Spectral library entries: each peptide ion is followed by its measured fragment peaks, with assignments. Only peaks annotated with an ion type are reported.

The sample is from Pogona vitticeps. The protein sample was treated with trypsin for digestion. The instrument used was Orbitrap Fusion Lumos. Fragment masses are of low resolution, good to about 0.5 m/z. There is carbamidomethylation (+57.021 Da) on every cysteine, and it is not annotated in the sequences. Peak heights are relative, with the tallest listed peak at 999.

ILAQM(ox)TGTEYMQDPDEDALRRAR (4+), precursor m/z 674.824
199.25	132	a2
227.23	93	b2
371.98	86	y6^2
494.02	153	y8^2
525.19	86	y13^3
573.49	86	b5 or y14-H2O^3
579.52	135	y14^3
599.89	999	y10^2
646.33	61	a6
657.56	452	y11^2
721.64	712	y12^2
757.88	114	y19^3
787.12	533	y13^2
824.51	347	y21^3
832.40	68	b8
868.64	346	y14^2
933.18	143	y15^2
943.49	144	b9-H2O
961.48	244	b9
983.65	64	y16^2
1062.77	141	y18^2
1106.56	78	b10-H2O
1124.52	146	b10
1136.25	95	y19^2
1252.58	113	b22-H2O^2
Confidence: firm

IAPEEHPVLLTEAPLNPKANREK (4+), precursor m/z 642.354
157.11	75	a2
546.36	60	y4
550.29	78	b10^2
584.12	127	y10^2
619.57	138	y11^2
630.76	81	y17^3
683.99	102	y12^2
734.57	248	y13^2
791.25	173	y14^2
795.15	999	y21^3
818.56	165	y22^3
842.58	77	y7
847.70	152	y15^2
902.71	207	b17-H2O^2
945.76	263	y17^2
1014.38	63	y18^2
Confidence: firm